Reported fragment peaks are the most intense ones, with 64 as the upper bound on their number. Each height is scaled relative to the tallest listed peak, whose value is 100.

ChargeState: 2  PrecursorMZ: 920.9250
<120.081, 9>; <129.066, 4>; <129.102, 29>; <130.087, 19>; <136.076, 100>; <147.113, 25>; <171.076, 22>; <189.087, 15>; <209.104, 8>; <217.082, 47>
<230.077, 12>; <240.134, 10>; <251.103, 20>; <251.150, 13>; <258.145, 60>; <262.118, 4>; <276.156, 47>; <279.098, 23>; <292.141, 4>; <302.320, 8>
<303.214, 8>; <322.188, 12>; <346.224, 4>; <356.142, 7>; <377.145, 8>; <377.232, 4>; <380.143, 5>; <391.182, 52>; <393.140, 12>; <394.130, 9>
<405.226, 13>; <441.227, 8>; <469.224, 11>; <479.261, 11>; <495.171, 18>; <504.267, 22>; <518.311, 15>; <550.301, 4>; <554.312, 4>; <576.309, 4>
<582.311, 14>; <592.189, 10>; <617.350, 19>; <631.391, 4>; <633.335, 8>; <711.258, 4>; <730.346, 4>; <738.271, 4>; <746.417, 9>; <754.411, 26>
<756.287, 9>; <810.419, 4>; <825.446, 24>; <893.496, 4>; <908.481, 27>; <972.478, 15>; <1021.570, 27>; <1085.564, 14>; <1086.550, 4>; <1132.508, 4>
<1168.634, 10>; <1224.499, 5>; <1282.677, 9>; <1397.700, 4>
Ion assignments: 147.113 y1 +K | 276.156 y2 +E | 391.182 y3 +N[+0.9840] | 504.267 y4 +I | 617.350 y5 +L | 754.411 y6 +H | 825.446 y7 +A | 972.478 y8 +M[+15.9949] | 1085.564 y9 +L | 217.082 b2 +TD | 380.143 b3 +Y | 495.171 b4 +D | 756.287 b6 +NF | 1224.499 b10 | 129.102 y1-H2O | 130.087 y1-NH3 | 258.145 y2-H2O | 908.481 y8-CH4SO | 1021.570 y9-CH4SO | 1168.634 y10-CH4SO | 1282.677 y11-CH4SO | 1397.700 y12-CH4SO | 592.189 b5-NH3 | 738.271 b6-H2O | 189.087 a2 | 209.104 AH internal | 230.077 DN internal | 251.103 DY-CO internal | 251.150 HL internal | 262.118 NF internal | 279.098 DY internal | 322.188 AHL internal | 356.142 M[+15.9949]AH internal | 377.145 DNF internal | 393.140 YDN internal | 469.224 LM[+15.9949]AH internal | 479.261 HLIN[+0.9840] internal | 120.081 immonium F | 136.076 immonium Y
Proposed sequence: TDYDNFLM[+15.9949]AHLIN[+0.9840]EK, 99%
Mods: oxidation on M8 and deamidation on N13
Monoisotopic mass: 1839.8349 Da
Error: +0.3 ppm
Intensity explained: 81%
Bonds covered: 12 of 14
Neutral mass: 1839.835 Da
Residues the ladder does not order: T1-D2, N5-F6

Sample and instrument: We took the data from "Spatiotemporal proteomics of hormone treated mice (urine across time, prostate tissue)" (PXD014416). The biological material was derived from Mus musculus. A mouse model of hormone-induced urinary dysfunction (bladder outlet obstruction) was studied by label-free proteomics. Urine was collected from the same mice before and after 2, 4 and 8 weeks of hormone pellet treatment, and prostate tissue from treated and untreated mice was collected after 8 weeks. The protease here was trypsin. Which instrument and fragmentation? Q Exactive and HCD.